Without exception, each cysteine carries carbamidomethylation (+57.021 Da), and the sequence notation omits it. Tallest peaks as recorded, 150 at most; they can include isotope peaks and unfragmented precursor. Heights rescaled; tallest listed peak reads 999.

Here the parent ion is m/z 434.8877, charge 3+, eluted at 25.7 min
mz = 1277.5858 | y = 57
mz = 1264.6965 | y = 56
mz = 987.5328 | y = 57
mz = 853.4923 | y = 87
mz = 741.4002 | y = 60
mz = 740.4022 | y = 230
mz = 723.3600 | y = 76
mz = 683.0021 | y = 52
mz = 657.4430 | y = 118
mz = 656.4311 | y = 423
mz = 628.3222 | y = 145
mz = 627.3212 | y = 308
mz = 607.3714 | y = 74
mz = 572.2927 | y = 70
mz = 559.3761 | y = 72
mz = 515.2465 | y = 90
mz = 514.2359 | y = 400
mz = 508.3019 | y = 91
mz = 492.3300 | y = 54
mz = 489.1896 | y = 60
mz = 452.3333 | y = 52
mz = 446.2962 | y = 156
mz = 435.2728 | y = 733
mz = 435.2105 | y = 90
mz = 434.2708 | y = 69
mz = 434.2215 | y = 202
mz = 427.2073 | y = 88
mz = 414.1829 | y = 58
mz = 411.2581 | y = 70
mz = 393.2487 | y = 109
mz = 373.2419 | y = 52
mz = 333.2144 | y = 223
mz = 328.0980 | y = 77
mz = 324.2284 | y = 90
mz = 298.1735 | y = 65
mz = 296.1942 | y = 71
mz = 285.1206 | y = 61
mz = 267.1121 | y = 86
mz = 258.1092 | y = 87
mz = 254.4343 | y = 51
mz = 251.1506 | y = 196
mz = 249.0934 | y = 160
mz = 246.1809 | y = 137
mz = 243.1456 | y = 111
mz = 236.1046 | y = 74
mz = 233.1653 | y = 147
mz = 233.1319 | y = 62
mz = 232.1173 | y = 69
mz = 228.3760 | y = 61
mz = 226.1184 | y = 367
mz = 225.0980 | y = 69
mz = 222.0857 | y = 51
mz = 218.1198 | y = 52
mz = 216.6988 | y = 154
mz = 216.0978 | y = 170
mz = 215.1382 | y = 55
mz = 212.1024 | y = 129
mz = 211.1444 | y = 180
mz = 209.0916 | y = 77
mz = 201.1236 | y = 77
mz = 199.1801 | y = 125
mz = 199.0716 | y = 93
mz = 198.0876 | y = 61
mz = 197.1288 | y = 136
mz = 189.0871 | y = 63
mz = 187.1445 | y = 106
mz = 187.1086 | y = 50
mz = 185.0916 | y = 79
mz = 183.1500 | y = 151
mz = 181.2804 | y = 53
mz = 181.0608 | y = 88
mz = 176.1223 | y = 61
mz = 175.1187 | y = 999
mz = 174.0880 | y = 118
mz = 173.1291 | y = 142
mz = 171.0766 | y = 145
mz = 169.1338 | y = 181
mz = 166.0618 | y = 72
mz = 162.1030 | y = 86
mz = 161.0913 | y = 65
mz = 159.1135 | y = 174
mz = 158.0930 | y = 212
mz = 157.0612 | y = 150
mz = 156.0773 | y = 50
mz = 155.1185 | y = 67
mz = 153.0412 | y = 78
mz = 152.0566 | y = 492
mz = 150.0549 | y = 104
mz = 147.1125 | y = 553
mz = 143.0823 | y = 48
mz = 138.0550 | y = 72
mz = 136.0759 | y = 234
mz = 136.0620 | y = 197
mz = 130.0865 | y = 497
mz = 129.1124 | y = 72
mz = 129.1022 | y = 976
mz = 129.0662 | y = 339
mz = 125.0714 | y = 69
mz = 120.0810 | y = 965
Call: NSTM(ox)IIISHDR (probable)
PTMs: oxidation on M4
Monoisotopic mass: 1301.6398 Da
Error: +1.1 ppm
Source protein: Probable ATP-binding protein YbiT (PMI1257, B4ETY7)
Precursor neutral mass: 1301.641 Da
Order not fixed by the main ion series: N1-M4, H9-D10
Identified fragments: immonium R at 129.1124 | y(1)-NH3 at 158.0930 | a(2) at 174.0880 | y(1) at 175.1187 | y(1) iso1 at 176.1223 | b(3)-H2O at 285.1206 | y(3) at 427.2073 | y(4) at 514.2359 | y(5) at 627.3212 | y(5) iso1 at 628.3222 | y(6) at 740.4022 | y(6) iso1 at 741.4002 | y(7) at 853.4923

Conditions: The study covers Candida albicans and Proteus mirabilis HI4320. Conditions of this sample: strain: HI4320; medium: KBM cell culture medium; treatment: none (unconditioned medium); time: 5 h. Digestion enzyme: trypsin. Recorded on Q Exactive HF.